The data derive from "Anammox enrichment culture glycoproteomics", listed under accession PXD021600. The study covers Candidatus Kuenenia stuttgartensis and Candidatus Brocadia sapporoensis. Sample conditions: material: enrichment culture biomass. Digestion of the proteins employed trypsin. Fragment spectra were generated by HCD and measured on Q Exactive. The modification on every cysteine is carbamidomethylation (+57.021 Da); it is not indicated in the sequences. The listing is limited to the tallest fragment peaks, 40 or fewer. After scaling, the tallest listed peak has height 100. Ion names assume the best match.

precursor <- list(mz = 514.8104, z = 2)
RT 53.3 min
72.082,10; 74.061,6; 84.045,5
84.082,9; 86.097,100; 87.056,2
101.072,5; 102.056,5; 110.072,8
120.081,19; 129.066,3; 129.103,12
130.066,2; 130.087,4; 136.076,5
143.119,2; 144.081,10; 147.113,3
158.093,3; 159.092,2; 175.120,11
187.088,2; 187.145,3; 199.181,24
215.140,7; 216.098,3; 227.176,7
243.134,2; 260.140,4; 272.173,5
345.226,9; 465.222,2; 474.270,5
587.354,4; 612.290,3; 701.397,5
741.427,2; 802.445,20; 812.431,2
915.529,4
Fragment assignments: {"y1": 175.12, "y3": 345.23, "y4": 474.27, "y5": 587.35, "y6": 701.40, "y7": 802.45, "y8": 915.53, "b2": 227.18, "y1-NH3": 158.09, "a2": 199.18, "internal LT-CO": 187.15, "internal LT": 215.14, "internal TN": 216.10, "internal LE": 243.13, "imm T": 74.06, "imm E-H2O": 84.05, "imm L/I": 86.10, "imm N": 87.06, "imm E": 102.06}
Possible identities:
1. ILTNLEGIR (prob. 99%)
Modifications: none; Molecular formula: C45H81N13O14; Mass error: +3.5 ppm; Bonds covered: 7 of 8; Observed mass: 1027.606 Da